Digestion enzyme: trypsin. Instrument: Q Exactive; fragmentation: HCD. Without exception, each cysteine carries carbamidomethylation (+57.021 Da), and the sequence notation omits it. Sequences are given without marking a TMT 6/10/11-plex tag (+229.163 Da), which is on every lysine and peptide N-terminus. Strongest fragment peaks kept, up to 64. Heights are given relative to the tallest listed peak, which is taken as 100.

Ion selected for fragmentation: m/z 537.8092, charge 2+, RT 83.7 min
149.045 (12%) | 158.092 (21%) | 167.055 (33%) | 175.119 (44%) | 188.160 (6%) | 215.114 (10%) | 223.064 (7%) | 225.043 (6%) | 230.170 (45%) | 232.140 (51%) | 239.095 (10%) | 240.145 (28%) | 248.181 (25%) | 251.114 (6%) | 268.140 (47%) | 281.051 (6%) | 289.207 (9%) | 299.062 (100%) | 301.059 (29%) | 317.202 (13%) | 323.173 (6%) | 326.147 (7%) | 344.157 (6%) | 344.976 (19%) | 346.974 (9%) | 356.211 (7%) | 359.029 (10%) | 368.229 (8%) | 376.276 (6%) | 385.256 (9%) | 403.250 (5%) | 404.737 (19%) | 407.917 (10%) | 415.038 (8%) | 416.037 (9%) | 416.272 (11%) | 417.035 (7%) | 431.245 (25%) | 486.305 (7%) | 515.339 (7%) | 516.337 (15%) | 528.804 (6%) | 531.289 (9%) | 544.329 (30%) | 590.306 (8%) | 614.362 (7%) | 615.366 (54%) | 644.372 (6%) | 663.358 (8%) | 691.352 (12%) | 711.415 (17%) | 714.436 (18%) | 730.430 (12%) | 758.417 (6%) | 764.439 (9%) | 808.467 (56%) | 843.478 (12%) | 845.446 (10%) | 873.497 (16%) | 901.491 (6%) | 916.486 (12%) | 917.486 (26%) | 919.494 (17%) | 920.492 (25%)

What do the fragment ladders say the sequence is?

Charge 2+ and m/z 537.8092 put the neutral mass of the precursor at 1073.604 Da.

y series, read from the C-terminus, starting from water plus a proton (19.018):
y1 175.119: +156.101 = R
y2 232.140: +57.021 = G
y(n) 531.289: +299.149 = a gap that may be L/I + W (this step gives no order)
y(n) 644.372: +113.083 = L/I
y(n) 758.417: +114.045 = N
End of the y ladder to MH+: 316.19 = S with the terminal +229.16

With a proton (1.007) as the starting point, the b ladder from the N-terminus reads:
b1 317.202: +316.195 = S with the terminal +229.16
b2 431.245: +114.043 = N
b3 544.329: +113.084 = L/I
b4 615.366: +71.037 = A
b5 714.436: +99.070 = V
b6 843.478: +129.042 = E
Final b -> MH+ less water: 213.12 = a gap that may be G + R, or N + V (this step gives no order)

matched_peptide = SNIAVEGR; calculated_mass = 1073.603 Da. Telling L from I takes more than these masses.

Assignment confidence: 0.99
Peaks accounted for:
ion	m/z
y1-NH3	158.092
y1	175.119
y2-NH3	215.114
tag ion	230.170
y2	232.140
a1	289.207
b1	317.202
y3-NH3	344.157
a2	403.250
b2	431.245
a3	516.337
precursor-H2O 2+	528.804
y5	531.289
b3	544.329
b4	615.366
y6	644.372
b5	714.436
y7	758.417
b6	843.478